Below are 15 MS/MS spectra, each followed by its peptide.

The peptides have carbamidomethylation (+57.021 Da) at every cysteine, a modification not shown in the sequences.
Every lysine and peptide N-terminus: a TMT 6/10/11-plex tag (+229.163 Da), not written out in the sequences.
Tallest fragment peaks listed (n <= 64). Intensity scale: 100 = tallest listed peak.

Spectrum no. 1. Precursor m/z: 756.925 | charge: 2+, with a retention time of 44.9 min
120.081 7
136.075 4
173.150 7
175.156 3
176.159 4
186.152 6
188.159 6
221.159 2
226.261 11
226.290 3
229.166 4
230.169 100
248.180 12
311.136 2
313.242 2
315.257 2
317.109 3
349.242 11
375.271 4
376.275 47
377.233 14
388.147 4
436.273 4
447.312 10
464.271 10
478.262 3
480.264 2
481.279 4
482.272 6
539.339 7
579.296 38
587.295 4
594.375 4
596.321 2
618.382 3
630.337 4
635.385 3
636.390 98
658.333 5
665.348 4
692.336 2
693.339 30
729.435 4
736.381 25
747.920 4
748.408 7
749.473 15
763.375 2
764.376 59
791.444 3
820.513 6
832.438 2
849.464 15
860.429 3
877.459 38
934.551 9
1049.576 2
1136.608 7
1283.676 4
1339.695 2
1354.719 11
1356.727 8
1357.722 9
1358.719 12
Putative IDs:
1. FSDNALPYK | 0.99
Elemental formula: C65[13C]8H111N13[15N]2O19
Bond coverage: 8 of 8
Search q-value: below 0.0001
From protein: eIF-2-alpha kinase GCN2 (EIF2AK4, Q9P2K8)
Order not shown by the fragments: none
Matched peaks: Imm-F at 120.081, Imm-Y at 136.075, whole tag at 230.169, SDN internal at 317.109, a1+ at 349.242, y1+ at 376.275, b1+ at 377.233, SDNA internal at 388.147, a2+ at 436.273, b2+ at 464.271, y2+ at 539.339, b3+ at 579.296, y3-H2O+ at 618.382, y3+ at 636.390, a4+ at 665.348, b4+ at 693.339, a5+ at 736.381, parent-H2O++ at 747.920, parent-NH3++ at 748.408, y4+ at 749.473, b5+ at 764.376, y5+ at 820.513, a6+ at 849.464, b6-NH3+ at 860.429, b6+ at 877.459, y6+ at 934.551, y7+ at 1049.576, y8+ at 1136.608

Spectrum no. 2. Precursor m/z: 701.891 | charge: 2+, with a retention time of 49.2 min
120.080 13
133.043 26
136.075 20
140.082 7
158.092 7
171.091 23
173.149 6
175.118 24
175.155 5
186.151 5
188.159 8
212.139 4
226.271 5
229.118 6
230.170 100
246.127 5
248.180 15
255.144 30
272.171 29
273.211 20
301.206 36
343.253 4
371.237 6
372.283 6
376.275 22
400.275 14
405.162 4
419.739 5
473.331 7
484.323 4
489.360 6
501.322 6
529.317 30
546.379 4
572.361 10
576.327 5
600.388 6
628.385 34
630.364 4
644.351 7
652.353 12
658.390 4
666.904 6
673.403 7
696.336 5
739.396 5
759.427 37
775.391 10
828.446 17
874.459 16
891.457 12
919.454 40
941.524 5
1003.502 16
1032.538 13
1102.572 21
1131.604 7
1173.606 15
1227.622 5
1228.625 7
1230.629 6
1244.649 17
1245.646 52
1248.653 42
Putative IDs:
1. AVEVMCIVPR | 0.99
Elemental formula: C58[13C]4H108N15[15N]O16S2
Bond coverage: 9 of 9
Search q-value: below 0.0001
From protein: Triple functional domain protein (TRIO, O75962)
Order not shown by the fragments: none
Matched peaks: Imm-C(cam) at 133.043, y1-NH3+ at 158.092, y1+ at 175.118, VE internal at 229.118, whole tag at 230.170, y2-NH3+ at 255.144, y2+ at 272.171, a1+ at 273.211, b1+ at 301.206, y3+ at 371.237, a2+ at 372.283, b2+ at 400.275, MCI internal at 405.162, y4+ at 484.323, a3+ at 501.322, b3+ at 529.317, a4+ at 600.388, b4+ at 628.385, y5+ at 644.351, b5+ at 759.427, y6+ at 775.391, y7+ at 874.459, a6+ at 891.457, b6+ at 919.454, y8+ at 1003.502, b7+ at 1032.538, y9+ at 1102.572, b8+ at 1131.604

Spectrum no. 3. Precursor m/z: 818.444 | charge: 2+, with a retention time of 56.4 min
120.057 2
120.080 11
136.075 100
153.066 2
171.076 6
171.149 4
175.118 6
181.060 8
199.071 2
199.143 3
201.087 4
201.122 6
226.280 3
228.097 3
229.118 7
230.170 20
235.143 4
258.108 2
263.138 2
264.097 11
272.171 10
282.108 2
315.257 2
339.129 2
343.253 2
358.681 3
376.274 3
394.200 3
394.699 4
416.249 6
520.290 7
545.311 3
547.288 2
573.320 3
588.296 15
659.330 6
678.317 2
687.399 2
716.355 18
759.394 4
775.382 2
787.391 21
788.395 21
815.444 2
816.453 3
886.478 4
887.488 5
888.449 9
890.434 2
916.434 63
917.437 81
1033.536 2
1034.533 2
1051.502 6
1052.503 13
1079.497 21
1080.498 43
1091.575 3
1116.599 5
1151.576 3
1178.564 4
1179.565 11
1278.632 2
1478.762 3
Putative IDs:
1. LSDETLIDIMTR | 0.90
Elemental formula: C67[13C]4H123N16[15N]O24S
Bond coverage: 4 of 11
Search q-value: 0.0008
From protein: Hexokinase-1 (HK1, P19367)
Order not shown by the fragments: S2-D3, E4-D8, I9-T11
Matched peaks: y1+ at 175.118, whole tag at 230.170, a1+ at 315.257, b1+ at 343.253, y4+ at 520.290, b3+ at 545.311, y9+ at 1091.575, b8+ at 1116.599

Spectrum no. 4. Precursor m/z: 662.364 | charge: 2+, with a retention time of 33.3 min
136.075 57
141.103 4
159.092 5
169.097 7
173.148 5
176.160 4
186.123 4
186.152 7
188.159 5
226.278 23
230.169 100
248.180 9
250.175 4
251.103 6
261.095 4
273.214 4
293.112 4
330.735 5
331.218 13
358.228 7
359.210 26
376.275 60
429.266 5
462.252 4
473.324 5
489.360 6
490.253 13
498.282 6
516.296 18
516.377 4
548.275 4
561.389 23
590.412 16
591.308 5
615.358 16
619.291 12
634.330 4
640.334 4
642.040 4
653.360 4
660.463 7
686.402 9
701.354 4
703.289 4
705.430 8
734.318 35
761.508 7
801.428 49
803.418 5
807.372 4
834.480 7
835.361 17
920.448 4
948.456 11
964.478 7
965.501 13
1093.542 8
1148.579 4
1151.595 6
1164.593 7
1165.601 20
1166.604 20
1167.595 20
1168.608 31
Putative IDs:
1. EMEDTIK | 0.99
Elemental formula: C51[13C]8H100N10[15N]2O19S
Bond coverage: 6 of 6
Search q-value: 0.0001
From protein: Dystonin (DST, Q03001)
Order not shown by the fragments: none
Matched peaks: whole tag at 230.169, a1+ at 331.218, b1+ at 359.210, y1+ at 376.275, a2+ at 462.252, y2+ at 489.360, b2+ at 490.253, y3+ at 590.412, a3+ at 591.308, b3+ at 619.291, parent-H2O++ at 653.360, y4+ at 705.430, b4+ at 734.318, a5+ at 807.372, y5+ at 834.480, b5+ at 835.361, b6+ at 948.456, y6+ at 965.501

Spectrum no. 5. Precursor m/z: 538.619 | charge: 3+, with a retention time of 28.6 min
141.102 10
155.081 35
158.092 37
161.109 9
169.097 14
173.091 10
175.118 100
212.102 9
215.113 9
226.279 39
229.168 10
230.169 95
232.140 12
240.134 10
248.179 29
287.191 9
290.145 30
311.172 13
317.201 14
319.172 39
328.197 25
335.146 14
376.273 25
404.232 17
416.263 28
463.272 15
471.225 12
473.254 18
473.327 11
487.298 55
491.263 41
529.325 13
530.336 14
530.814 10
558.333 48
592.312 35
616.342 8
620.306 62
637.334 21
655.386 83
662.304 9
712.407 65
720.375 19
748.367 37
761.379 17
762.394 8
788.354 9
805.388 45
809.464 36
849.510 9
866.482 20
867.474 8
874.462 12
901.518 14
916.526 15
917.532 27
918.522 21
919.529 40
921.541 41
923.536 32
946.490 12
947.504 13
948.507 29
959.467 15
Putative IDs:
1. SSSEQGPGPAAALGR | 0.99
Elemental formula: C64[13C]4H113N20[15N]O24
Bond coverage: 13 of 14
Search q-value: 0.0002
From protein: DNL-type zinc finger protein (DNLZ, Q5SXM8)
Order not shown by the fragments: A12-L13
Matched peaks: PA-CO internal at 141.102, GP internal at 155.081, y1-NH3+ at 158.092, PA internal at 169.097, y1+ at 175.118, GPG internal at 212.102, y2-NH3+ at 215.113, whole tag at 230.169, y2+ at 232.140, PAA internal at 240.134, PAAA internal at 311.172, b1+ at 317.201, y7++ at 328.197, b2+ at 404.232, y4+ at 416.263, a3+ at 463.272, b3-H2O+ at 473.254, y5+ at 487.298, b3+ at 491.263, y6+ at 558.333, a4+ at 592.312, b4+ at 620.306, y7+ at 655.386, y8+ at 712.407, a5+ at 720.375, b5+ at 748.367, b6-NH3+ at 788.354, b6+ at 805.388, y9+ at 809.464, y10+ at 866.482, b8+ at 959.467

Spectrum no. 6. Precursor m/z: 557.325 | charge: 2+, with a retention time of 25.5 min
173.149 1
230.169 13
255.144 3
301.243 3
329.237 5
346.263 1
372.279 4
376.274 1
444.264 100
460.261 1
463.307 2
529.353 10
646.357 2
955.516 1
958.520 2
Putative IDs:
1. TEVSPVPR | 0.90
Elemental formula: C46[13C]4H85N12[15N]O15
Bond coverage: 2 of 7
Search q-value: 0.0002
From protein: Ribosomal RNA-processing protein 8 (RRP8, O43159)
Order not shown by the fragments: T1-E2, V3-S4, P5-R8
Matched peaks: whole tag at 230.169, y2-NH3+ at 255.144, b2+ at 460.261, b4+ at 646.357

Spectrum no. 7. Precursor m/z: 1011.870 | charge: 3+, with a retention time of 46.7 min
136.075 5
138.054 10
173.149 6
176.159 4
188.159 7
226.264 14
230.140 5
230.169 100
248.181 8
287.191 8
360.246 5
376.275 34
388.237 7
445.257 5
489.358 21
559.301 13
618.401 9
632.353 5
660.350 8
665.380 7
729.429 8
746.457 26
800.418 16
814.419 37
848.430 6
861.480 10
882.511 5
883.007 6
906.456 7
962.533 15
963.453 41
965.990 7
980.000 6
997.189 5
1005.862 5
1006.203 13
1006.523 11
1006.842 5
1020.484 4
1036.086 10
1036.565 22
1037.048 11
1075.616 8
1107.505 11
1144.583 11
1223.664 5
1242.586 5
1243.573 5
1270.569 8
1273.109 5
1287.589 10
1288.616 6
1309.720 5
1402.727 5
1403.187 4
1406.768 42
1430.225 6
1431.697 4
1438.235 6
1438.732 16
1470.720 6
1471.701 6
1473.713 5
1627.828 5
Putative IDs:
1. GTGNTSTDGSYKPSFLTDQELK | 0.99
Elemental formula: C124[13C]12H216N29[15N]3O45
Bond coverage: 20 of 21
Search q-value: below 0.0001
From protein: Aryl hydrocarbon receptor nuclear translocator (ARNT, P27540)
Order not shown by the fragments: S6-T7
Matched peaks: Imm-Y at 136.075, whole tag at 230.169, b1+ at 287.191, a2+ at 360.246, y1+ at 376.275, b2+ at 388.237, b3+ at 445.257, y2+ at 489.358, b4+ at 559.301, y3+ at 618.401, a5+ at 632.353, b5+ at 660.350, GSYK internal at 665.380, y4-NH3+ at 729.429, y4+ at 746.457, b12++ at 814.419, b7+ at 848.430, y5+ at 861.480, y11++ at 882.511, y11++ iso1 at 883.007, b14++ at 906.456, y6+ at 962.533, b8+ at 963.453, b15++ at 980.000, parent-H2O+++ at 1005.862, parent-NH3+++ at 1006.203, b9+ at 1020.484, y14++ at 1036.086, y7+ at 1075.616, b10+ at 1107.505, b18++ at 1144.583, b11+ at 1270.569, b20++ at 1273.109, y9+ at 1309.720, y10+ at 1406.768, b12+ at 1627.828

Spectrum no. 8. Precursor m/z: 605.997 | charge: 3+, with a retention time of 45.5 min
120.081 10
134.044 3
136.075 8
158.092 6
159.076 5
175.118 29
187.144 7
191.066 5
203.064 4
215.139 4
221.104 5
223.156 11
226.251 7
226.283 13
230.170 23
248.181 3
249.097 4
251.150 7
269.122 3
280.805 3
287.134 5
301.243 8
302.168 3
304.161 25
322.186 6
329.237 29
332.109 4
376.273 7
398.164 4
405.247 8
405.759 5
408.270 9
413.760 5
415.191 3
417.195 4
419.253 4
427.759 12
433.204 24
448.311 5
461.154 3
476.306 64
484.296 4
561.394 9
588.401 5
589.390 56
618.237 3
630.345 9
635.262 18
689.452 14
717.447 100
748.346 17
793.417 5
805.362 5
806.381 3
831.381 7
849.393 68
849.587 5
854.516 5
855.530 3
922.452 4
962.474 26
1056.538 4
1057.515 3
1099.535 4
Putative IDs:
1. VFIQHITLSDEER | 0.99
Elemental formula: C78[13C]4H131N20[15N]O25
Bond coverage: 11 of 12
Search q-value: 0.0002
From protein: Helicase-like transcription factor (HLTF, Q14527)
Order not shown by the fragments: S9-D10
Matched peaks: Imm-F at 120.081, y1-NH3+ at 158.092, y1+ at 175.118, IT-CO internal at 187.144, SD internal at 203.064, IT internal at 215.139, HI-CO internal at 223.156, whole tag at 230.170, HI internal at 251.150, y2-NH3+ at 287.134, a1+ at 301.243, TLS internal at 302.168, y2+ at 304.161, b1+ at 329.237, SDE internal at 332.109, y3-H2O+ at 415.191, TLSD internal at 417.195, b5++ at 427.759, y3+ at 433.204, a2+ at 448.311, SDEE internal at 461.154, b2+ at 476.306, b6++ at 484.296, a3+ at 561.394, b3+ at 589.390, y5-NH3+ at 618.237, y5+ at 635.262, a4+ at 689.452, b4+ at 717.447, y6+ at 748.346, y7-H2O+ at 831.381, y7+ at 849.393, y8+ at 962.474, y9+ at 1099.535

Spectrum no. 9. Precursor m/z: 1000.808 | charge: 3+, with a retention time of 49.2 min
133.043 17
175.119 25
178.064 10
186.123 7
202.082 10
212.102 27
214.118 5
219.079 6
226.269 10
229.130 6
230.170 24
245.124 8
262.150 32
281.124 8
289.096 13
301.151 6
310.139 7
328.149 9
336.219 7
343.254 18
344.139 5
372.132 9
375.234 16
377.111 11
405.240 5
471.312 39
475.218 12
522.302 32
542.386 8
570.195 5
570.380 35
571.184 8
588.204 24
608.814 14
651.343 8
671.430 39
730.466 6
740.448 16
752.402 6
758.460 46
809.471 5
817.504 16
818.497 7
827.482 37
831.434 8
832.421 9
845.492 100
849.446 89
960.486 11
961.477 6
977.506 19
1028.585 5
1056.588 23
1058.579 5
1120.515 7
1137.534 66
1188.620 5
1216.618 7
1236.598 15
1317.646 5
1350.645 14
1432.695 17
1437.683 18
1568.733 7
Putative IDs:
1. LQVTSSPNCTDMSNVCQPTEFISR | 0.99
Elemental formula: C121[13C]4H203N34[15N]O44S3
Bond coverage: 20 of 23
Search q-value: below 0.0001
From protein: Aryl hydrocarbon receptor nuclear translocator (ARNT, P27540)
Order not shown by the fragments: P7-N8, T10-D11, P18-T19
Matched peaks: Imm-C(cam) at 133.043, y1+ at 175.119, NV-CO internal at 186.123, SN internal at 202.082, PN internal at 212.102, NV internal at 214.118, MS internal at 219.079, whole tag at 230.170, y2-NH3+ at 245.124, y2+ at 262.150, CQ internal at 289.096, SNV internal at 301.151, PTE-H2O internal at 310.139, PTE internal at 328.149, b1+ at 343.254, PNC internal at 372.132, y3+ at 375.234, CTD internal at 377.111, b2+ at 471.312, PTEF internal at 475.218, y4+ at 522.302, a3+ at 542.386, b3+ at 570.380, PNCTD internal at 588.204, y5+ at 651.343, b4+ at 671.430, a5+ at 730.466, b5-H2O+ at 740.448, b5+ at 758.460, b6-H2O+ at 827.482, y7-H2O+ at 831.434, y7-NH3+ at 832.421, b6+ at 845.492, y7+ at 849.446, y8-NH3+ at 960.486, y8+ at 977.506, b8+ at 1056.588, y9-NH3+ at 1120.515, y9+ at 1137.534, a9+ at 1188.620, b9+ at 1216.618, y10+ at 1236.598, y11+ at 1350.645, b11+ at 1432.695, y12+ at 1437.683

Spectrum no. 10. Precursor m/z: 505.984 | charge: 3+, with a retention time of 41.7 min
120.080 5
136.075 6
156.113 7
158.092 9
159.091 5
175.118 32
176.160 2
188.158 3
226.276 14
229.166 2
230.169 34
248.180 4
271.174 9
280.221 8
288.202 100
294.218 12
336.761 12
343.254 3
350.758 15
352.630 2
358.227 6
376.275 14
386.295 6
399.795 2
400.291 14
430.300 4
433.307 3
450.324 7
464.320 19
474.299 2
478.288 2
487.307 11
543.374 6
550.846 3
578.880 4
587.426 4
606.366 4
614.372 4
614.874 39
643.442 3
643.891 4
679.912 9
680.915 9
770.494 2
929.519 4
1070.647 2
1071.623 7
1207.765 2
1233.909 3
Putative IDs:
1. KIVQWDIR | 0.98
Elemental formula: C65[13C]8H120N16[15N]2O16
Bond coverage: 6 of 7
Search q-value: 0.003
From protein: Pre-mRNA-processing factor 17 (CDC40, O60508)
Order not shown by the fragments: W5-D6
Matched peaks: y1-NH3+ at 158.092, Imm-W at 159.091, y1+ at 175.118, whole tag at 230.169, y2-NH3+ at 271.174, y2+ at 288.202, b1++ at 294.218, b2++ at 350.758, b3++ at 400.291, b4++ at 464.320, b1+ at 587.426, b6-NH3++ at 606.366, b6++ at 614.874, y7+ at 929.519

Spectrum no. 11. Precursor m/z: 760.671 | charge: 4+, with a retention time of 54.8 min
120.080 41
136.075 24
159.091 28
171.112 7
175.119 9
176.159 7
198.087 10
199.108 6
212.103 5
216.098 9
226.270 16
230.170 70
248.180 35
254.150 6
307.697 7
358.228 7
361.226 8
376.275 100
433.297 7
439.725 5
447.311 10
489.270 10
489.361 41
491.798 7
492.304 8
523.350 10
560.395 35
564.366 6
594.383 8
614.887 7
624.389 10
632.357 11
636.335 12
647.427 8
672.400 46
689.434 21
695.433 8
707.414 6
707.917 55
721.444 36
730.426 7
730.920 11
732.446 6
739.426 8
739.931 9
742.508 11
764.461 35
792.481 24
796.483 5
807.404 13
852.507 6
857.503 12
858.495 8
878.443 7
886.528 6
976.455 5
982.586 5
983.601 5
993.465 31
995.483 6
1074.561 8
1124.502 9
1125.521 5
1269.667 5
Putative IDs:
1. ALKENITDAIWGSESNYEAIK | 0.99
Elemental formula: C128[13C]12H222N29[15N]3O42
Bond coverage: 12 of 20
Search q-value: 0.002
From protein: Nuclear pore complex protein Nup133 (NUP133, Q8WUM0)
Order not shown by the fragments: A1-I6, S13-N16
Matched peaks: Imm-Y at 136.075, Imm-W at 159.091, whole tag at 230.170, y1+ at 376.275, y2+ at 489.361, y3+ at 560.395, b6++ at 564.366, b7++ at 614.887, b8++ at 672.400, y4+ at 689.434, b9++ at 707.917, b10++ at 764.461, y5+ at 852.507, b11++ at 857.503, y9+ at 1269.667

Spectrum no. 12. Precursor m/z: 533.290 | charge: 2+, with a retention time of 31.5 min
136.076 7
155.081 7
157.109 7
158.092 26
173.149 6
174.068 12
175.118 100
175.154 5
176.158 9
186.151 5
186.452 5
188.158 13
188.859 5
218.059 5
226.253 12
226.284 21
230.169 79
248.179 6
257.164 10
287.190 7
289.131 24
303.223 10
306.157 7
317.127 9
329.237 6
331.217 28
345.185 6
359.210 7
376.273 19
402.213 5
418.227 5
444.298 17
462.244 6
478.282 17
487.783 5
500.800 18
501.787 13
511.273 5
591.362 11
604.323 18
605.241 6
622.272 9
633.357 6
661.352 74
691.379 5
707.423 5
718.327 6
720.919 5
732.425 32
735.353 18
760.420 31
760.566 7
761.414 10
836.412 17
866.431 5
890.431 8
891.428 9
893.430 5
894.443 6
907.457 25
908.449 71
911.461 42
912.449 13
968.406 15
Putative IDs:
1. TLCGVMR | 0.99
Elemental formula: C41[13C]4H81N12[15N]O12S2
Bond coverage: 6 of 6
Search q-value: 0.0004
From protein: Spermatid perinuclear RNA-binding protein (STRBP, Q96SI9)
Order not shown by the fragments: none
Matched peaks: y1-NH3+ at 158.092, y1+ at 175.118, whole tag at 230.169, y2-NH3+ at 289.131, a1+ at 303.223, y2+ at 306.157, CGV internal at 317.127, b1+ at 331.217, b2+ at 444.298, y4+ at 462.244, b3+ at 604.323, y5-NH3+ at 605.241, y5+ at 622.272, a4+ at 633.357, b4+ at 661.352, y6-NH3+ at 718.327, a5+ at 732.425, y6+ at 735.353, b5+ at 760.420

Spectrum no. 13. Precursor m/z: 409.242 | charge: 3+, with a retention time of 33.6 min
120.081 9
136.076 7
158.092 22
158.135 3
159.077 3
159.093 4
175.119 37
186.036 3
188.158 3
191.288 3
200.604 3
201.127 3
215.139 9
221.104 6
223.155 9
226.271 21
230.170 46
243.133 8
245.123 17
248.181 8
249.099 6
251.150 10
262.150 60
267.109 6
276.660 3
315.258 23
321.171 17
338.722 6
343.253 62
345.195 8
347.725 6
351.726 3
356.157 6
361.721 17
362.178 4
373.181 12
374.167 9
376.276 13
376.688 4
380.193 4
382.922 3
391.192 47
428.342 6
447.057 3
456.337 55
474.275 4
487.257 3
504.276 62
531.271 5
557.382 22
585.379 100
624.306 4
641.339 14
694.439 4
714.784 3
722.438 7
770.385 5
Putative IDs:
1. ILEHLESR | 0.99
Elemental formula: C51[13C]4H93N14[15N]O16
Bond coverage: 7 of 7
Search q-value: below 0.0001
From protein: 2-(3-amino-3-carboxypropyl)histidine synthase subunit 1 (DPH1, Q9BZG8)
Order not shown by the fragments: none
Matched peaks: y1-NH3+ at 158.092, y1-NH3+ iso1 at 159.093, y1+ at 175.119, LE-CO internal at 215.139, HL-CO internal at 223.155, whole tag at 230.170, LE internal at 243.133, y2-NH3+ at 245.123, EH-H2O internal at 249.099, HL internal at 251.150, y2+ at 262.150, EH internal at 267.109, a1+ at 315.258, y5++ at 321.171, b1+ at 343.253, b4++ at 361.721, LEH-H2O internal at 362.178, y3-H2O+ at 373.181, y3-NH3+ at 374.167, y6-H2O++ at 376.688, LEH internal at 380.193, y3+ at 391.192, a2+ at 428.342, b2+ at 456.337, y4+ at 504.276, a3+ at 557.382, b3+ at 585.379, y5-NH3+ at 624.306, y5+ at 641.339, a4+ at 694.439, b4+ at 722.438

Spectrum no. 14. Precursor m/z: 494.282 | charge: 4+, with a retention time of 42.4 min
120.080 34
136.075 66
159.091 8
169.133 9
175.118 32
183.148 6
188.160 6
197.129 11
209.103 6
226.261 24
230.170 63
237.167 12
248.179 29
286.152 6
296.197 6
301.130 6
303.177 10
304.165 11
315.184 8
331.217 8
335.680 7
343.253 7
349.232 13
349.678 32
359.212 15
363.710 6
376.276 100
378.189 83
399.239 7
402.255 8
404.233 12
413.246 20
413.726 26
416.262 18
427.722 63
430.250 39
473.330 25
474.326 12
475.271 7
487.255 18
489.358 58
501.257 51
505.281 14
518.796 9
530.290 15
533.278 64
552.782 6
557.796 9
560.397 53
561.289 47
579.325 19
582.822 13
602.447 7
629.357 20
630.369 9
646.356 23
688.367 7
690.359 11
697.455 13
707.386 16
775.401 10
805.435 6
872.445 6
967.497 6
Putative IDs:
1. EAMHGVFLYHAIK | 0.99
Elemental formula: C87[13C]8H146N20[15N]2O21S
Bond coverage: 12 of 12
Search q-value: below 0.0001
From protein: Methionine synthase (MTR, Q99707)
Order not shown by the fragments: none
Matched peaks: Imm-F at 120.080, Imm-Y at 136.075, HA internal at 209.103, whole tag at 230.170, YH internal at 301.130, GVF internal at 304.165, a1+ at 331.217, y4++ at 349.232, b4++ at 349.678, b1+ at 359.212, y1+ at 376.276, b5++ at 378.189, a2+ at 402.255, b6++ at 427.722, b2+ at 430.250, y2+ at 489.358, b7++ at 501.257, b8++ at 557.796, y3+ at 560.397, b3+ at 561.289, y9-NH3++ at 630.369, y4+ at 697.455

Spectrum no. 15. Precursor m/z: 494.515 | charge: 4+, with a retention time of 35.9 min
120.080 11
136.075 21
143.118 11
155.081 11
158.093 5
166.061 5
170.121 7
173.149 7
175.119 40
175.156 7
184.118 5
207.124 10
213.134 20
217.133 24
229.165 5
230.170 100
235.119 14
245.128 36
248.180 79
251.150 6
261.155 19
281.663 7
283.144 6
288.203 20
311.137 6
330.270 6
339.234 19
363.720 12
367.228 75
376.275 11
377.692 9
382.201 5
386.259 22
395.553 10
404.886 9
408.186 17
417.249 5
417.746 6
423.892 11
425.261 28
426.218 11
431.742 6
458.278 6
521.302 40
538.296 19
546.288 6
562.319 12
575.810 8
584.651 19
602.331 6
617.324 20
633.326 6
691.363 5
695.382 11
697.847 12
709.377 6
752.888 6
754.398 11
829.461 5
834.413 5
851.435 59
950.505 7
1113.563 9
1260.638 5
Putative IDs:
1. HPGPPFYVPHAEIER | 0.99
Elemental formula: C90[13C]4H136N23[15N]O23
Bond coverage: 11 of 14
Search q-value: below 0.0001
From protein: Thiopurine S-methyltransferase (TPMT, P51580)
Order not shown by the fragments: P2-G3, I13-E14
Matched peaks: Imm-F at 120.080, Imm-Y at 136.075, y1-NH3+ at 158.093, y1+ at 175.119, b1++ at 184.118, whole tag at 230.170, b3++ at 261.155, a1+ at 339.234, b1+ at 367.228, y6++ at 377.692, y3+ at 417.249, y7++ at 426.218, b6++ at 431.742, b3+ at 521.302, y4+ at 546.288, b9-H2O++ at 602.331, y5+ at 617.324, y7-NH3+ at 834.413, y7+ at 851.435, y8+ at 950.505, y9+ at 1113.563, y10+ at 1260.638

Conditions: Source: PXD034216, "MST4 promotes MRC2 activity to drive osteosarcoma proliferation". The sample is from Homo sapiens. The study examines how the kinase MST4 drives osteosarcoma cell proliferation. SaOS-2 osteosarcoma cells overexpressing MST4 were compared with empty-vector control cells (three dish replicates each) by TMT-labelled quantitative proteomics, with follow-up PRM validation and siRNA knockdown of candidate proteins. Enzyme: trypsin. Measured on Orbitrap Fusion (HCD).